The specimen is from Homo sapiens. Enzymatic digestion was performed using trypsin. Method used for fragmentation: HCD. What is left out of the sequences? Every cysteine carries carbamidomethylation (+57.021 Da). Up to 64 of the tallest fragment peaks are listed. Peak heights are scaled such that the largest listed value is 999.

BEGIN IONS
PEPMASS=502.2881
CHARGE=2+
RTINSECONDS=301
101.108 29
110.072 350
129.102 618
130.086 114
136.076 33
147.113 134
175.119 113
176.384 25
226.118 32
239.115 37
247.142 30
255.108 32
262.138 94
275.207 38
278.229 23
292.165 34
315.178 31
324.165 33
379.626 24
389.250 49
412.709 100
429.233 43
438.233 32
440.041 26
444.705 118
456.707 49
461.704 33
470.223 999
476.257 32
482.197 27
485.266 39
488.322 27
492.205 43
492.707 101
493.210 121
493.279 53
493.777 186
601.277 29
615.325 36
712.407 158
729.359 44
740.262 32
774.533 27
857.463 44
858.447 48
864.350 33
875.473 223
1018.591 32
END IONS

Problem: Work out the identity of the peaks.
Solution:
147.113 → y1 +K
275.207 → y2 +K
389.250 → y3 +N
488.322 → y4 +V
712.407 → y6 +SH
875.473 → y7 +Y
292.165 → b2 +KY
615.325 → b5 +SHV
729.359 → b6 +N
857.463 → b7 +K
429.233 → b7^2
129.102 → y1-H2O
130.086 → y1-NH3
858.447 → y7-NH3
101.108 → a1
493.279 → prec-H2O^2
493.777 → prec-NH3^2
324.165 → int SHV
110.072 → immonium H
136.076 → immonium Y

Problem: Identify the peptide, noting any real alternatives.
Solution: KYSHVNKK
Reliability: confident

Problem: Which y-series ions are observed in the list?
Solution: y1, y2, y3, y4, y6 and y7.